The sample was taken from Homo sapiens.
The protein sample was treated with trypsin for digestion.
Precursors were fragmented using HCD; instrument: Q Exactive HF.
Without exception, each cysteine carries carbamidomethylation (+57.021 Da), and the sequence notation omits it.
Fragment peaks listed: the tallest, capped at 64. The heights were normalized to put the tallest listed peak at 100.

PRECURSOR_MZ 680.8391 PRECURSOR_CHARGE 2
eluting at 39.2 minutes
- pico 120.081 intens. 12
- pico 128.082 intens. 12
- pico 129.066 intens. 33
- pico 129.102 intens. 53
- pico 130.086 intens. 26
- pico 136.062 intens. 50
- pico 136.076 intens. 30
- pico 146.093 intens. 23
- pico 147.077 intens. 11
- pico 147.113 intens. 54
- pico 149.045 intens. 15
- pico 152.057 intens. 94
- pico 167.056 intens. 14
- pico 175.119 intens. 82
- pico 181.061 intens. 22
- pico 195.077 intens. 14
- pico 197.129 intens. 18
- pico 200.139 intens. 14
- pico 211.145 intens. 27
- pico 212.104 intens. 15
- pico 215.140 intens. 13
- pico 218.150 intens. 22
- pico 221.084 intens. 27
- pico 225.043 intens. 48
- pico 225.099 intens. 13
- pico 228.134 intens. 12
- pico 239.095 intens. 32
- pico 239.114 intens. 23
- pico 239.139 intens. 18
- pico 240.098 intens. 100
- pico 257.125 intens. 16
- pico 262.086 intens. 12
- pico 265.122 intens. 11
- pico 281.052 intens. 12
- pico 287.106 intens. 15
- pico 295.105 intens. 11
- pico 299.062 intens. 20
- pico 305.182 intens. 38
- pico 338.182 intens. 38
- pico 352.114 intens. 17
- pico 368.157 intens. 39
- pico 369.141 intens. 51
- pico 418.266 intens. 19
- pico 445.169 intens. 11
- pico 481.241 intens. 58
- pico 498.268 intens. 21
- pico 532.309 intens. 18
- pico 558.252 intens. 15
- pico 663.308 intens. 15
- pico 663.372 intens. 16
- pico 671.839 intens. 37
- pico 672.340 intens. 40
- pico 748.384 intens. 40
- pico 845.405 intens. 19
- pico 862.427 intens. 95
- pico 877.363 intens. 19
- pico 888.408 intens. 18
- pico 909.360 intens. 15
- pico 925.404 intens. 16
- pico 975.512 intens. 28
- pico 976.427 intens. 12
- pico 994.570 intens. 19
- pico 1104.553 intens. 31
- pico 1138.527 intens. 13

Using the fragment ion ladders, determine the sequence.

From precursor m/z 680.8391 and charge 2+, the neutral mass comes to 1359.664 Da.

y series read C-terminus first; origin at water plus a proton (19.018):
y1 147.113: +128.095 = K
y2 218.150: +71.037 = A
y3 305.182: +87.032 = S
y4 418.266: +113.084 = L/I
y5 532.309: +114.043 = N
y7 748.384: +216.075 = a gap, perhaps D + T, or E + S
y8 862.427: +114.043 = N
y9 975.512: +113.085 = L/I
y10 1104.553: +129.041 = E
Subtracting the last y ion from MH+: 256.12 = perhaps Q + Q

Together the steps give (256.12 Da)ELN(216.075 Da)NLSAK, with each open stretch written as its mass. Any L could be I.

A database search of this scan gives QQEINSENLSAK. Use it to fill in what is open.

256.12 Da is QQ, whose residues add up to 256.117.
216.075 Da is SE, whose residues add up to 216.075.
Total: 1359.663 Da calculated, 1359.664 Da from the precursor.

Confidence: 99%
Interpreted peaks: 240.098 [b2-NH3], 862.427 [y8], 481.241 [b4-H2O], 147.113 [y1], 129.102 [y1-H2O], 369.141 [b3-NH3], 672.340 [precursor-H2O++ isotope], 748.384 [y7], 368.157 [b3-H2O], 305.182 [y3], 671.839 [precursor-H2O++], 1104.553 [y10], 975.512 [y9], 130.086 [y1-NH3], 239.114 [b2-H2O], 218.150 [y2], 845.405 [y8-NH3], 418.266 [y4], 532.309 [y5], 925.404 [b8-H2O], 257.125 [b2], 200.139 [y2-H2O], 228.134 [IN internal], 445.169 [NSEN internal]